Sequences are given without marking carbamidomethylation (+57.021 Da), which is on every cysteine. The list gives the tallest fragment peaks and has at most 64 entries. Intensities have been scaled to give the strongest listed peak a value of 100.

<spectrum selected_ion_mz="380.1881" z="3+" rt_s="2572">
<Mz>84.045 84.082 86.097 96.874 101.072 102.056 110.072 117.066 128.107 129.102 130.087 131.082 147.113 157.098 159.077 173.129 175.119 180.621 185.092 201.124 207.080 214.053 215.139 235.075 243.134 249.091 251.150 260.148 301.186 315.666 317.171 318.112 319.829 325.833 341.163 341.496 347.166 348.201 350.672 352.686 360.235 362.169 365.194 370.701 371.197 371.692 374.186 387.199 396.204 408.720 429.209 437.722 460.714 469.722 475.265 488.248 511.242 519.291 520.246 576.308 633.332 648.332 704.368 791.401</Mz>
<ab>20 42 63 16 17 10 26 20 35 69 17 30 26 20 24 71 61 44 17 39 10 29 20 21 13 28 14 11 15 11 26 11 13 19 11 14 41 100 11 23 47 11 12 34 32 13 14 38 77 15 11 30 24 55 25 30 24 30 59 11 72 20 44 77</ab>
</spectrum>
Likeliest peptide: VTM[Oxidation]SAGTDGKR
Certainty: 99%
PTMs: oxidation on M3 | Molecular formula: C44H79N15O18S | Theoretical neutral mass: 1137.5448 Da | Precursor mass error: -2.1 ppm | Measured neutral mass: 1137.542 Da
Peak labels: 175.12 y1, 360.24 y3, 180.62 y3(2+), 475.27 y4, 576.31 y5, 633.33 y6, 317.17 y6(2+), 704.37 y7, 352.69 y7(2+), 791.40 y8, 396.20 y8(2+), 469.72 y9(2+), 520.25 y10(2+), 347.17 y10(3+), 201.12 b2, 387.20 y8-H2O(2+), 437.72 y9-CH4SO(2+), 460.71 y9-H2O(2+), 488.25 y10-CH4SO(2+), 511.24 y10-H2O(2+), 173.13 a2, 374.19 parent-H2O(3+), 131.08 int SA-CO, 159.08 int SA, 207.08 int M[Oxidation]S-CO, 235.08 int M[Oxidation]S, 249.09 int TM[Oxidation], 84.08 immonium K-NH3

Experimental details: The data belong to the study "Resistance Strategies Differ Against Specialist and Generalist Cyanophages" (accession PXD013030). The sample: organism: Synechococcus; treatment: cyanophage infection. The proteins underwent trypsin digestion. Fragmentation: HCD; instrument: Q Exactive.